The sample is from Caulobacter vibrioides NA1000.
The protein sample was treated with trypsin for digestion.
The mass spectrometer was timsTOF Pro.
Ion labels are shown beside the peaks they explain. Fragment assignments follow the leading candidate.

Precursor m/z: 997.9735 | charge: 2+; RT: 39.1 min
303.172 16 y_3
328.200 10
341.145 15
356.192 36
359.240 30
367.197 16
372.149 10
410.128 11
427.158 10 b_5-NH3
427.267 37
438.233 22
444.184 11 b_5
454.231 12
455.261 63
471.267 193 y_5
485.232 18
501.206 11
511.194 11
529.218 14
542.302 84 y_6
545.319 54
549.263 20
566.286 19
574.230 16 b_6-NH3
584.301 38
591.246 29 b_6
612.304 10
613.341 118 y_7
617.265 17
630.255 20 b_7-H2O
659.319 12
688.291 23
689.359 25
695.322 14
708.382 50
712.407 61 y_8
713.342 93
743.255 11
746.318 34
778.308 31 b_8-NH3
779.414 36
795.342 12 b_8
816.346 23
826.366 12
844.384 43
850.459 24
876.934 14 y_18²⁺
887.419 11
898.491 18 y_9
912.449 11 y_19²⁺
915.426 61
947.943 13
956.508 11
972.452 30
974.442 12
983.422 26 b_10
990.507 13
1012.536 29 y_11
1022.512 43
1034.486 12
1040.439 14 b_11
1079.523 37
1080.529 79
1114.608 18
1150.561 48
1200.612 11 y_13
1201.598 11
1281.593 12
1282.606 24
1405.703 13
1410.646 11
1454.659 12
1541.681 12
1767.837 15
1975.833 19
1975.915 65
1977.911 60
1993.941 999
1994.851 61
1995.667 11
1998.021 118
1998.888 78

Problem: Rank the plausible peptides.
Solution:
1) GNANSFGFSTGGWVAAPAAGR, firm, 99%
Probable second peptide in the scan: VGAQVEEMAGGDAAYWAIR (2+, m/z 997.47): b_4 356.192, y_3 359.240, b_5 455.261, y_4 545.319, b_6 584.301, y_5 708.382, b_7 713.342, b_8 844.384, y_7 850.459, b_9 915.426, b_10 972.452, y_9 1022.512, y_10 1079.523, y_11 1150.561, y_13 1410.646